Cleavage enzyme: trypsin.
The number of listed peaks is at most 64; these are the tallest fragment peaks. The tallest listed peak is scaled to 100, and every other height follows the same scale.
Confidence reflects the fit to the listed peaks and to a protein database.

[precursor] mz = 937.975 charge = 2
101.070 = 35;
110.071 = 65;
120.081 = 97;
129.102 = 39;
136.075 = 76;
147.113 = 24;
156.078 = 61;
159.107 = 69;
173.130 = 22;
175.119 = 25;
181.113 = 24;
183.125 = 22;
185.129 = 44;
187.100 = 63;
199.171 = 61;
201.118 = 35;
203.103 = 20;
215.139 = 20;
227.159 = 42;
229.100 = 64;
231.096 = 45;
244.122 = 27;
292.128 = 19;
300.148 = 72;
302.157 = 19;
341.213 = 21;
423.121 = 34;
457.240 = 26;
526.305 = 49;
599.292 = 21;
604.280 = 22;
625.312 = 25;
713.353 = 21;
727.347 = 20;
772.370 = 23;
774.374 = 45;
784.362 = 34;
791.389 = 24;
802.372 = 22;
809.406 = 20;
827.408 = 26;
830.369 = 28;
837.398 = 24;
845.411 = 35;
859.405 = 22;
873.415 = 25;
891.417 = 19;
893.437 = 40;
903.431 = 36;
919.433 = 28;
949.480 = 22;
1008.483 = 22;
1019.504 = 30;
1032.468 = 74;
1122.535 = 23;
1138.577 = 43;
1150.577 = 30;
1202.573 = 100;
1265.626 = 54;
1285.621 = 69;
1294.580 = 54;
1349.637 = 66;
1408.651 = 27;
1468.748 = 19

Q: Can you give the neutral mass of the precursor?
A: 1873.935 Da, found by subtracting 1.00728 from the m/z and multiplying the difference by 2.

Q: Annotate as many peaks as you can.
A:
* 110.071 = immonium H
* 120.081 = immonium F
* 156.078 = y1
* 341.213 = b3
* 457.240 = y4
* 526.305 = b5
* 604.280 = y5
* 713.353 = b7-NH3
* 774.374 = y7
* 903.431 = y8
* 1032.468 = y9
* 1138.577 = y11-CH4SO
* 1202.573 = y11
* 1349.637 = y12

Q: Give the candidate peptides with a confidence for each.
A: IINNAFGIEEGLM[Oxidation]TTVH [0.99]

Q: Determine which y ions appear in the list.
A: y1, y4, y5, y7, y8, y9, y11 and y12.

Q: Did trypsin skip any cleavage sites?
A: No, none.

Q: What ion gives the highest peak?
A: The peak at m/z 1202.573 is assigned to y11, which represents the last 11 residues (GIEEGLMTTVH), charge 1+.

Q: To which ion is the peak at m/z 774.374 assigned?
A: Ion y7 is the peak at m/z 774.374: the last 7 residues (GLMTTVH), charge 1+.